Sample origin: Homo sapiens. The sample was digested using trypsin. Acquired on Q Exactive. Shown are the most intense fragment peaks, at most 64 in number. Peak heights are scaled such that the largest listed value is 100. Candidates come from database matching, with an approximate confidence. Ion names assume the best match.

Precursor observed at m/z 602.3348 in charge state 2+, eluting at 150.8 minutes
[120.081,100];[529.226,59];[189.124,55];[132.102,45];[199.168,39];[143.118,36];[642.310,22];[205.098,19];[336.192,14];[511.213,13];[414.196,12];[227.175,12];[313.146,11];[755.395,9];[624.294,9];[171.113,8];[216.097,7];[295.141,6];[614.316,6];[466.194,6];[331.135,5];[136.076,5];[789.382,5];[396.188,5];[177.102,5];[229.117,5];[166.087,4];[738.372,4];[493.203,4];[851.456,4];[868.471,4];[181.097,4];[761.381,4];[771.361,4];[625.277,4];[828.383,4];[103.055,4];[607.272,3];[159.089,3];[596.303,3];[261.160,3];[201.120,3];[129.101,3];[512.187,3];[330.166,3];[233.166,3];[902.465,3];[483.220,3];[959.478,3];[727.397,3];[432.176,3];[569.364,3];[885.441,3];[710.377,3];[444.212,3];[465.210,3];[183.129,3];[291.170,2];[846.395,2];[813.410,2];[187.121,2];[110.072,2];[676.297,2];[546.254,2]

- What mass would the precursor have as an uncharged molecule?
  Subtract 1.00728 from the m/z and multiply the result by 2: 1202.655 Da.

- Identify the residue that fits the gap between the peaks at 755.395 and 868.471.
  It works out to 113.076, which fits leucine or isoleucine (L/I) (residue mass 113.084).

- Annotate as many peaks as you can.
  132.102 y1, 189.124 y2, 336.192 y3, 227.175 b2, 755.395 b7, 868.471 b8, 171.113 y2-H2O, 761.381 y7-H2O, 959.478 y9-H2O, 738.372 b7-NH3, 851.456 b8-NH3, 727.397 a7, 330.166 TDI internal, 414.196 PTNT internal, 432.176 TNTD internal, 444.212 NTDI internal, 529.226 PTNTD internal, 642.310 PTNTDI internal, 120.081 immonium F

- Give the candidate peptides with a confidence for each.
  * LLPTNTDIFGL	0.99

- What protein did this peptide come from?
  BPI fold-containing family A member 2 (BPIFA2, Q96DR5), residues 92 to 102.

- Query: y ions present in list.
  y1, y2 and y3.